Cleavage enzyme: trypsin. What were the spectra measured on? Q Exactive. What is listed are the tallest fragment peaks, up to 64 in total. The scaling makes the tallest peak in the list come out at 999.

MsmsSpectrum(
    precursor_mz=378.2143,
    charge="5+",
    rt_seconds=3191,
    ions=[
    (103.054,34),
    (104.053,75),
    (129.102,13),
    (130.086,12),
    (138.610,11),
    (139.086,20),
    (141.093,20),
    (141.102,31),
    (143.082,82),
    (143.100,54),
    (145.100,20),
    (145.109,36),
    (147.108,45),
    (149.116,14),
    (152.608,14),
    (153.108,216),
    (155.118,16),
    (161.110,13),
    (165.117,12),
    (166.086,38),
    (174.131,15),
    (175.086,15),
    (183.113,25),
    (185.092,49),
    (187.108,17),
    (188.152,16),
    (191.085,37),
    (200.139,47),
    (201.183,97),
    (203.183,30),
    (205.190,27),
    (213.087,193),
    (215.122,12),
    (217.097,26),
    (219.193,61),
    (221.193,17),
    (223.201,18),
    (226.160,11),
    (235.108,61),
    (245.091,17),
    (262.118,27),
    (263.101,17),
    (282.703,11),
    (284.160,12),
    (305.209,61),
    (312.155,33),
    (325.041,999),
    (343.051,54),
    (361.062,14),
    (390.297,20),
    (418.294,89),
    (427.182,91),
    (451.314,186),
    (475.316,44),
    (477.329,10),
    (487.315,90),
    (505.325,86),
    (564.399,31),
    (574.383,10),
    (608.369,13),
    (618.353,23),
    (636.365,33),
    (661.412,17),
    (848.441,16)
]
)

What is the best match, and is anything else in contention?
[iTRAQ8plex]-ISMPDVDFNLK[iTRAQ8plex] (confidence 0.99)

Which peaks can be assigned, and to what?
104.053 is M immonium | 226.160 is y1^2 | 282.703 is y2^2 | 305.209 is cleaved tag | 390.297 is a1 | 418.294 is b1 | 451.314 is y1 | 477.329 is a2 | 487.315 is b2-18 | 505.325 is b2 | 564.399 is y2 | 608.369 is a3 | 618.353 is b3-18 | 636.365 is b3 | 661.412 is y3-17 | 848.441 is b5

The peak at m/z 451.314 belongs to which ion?
Assignment for m/z 451.314: y1, i.e. the last residue (K), charge 1+.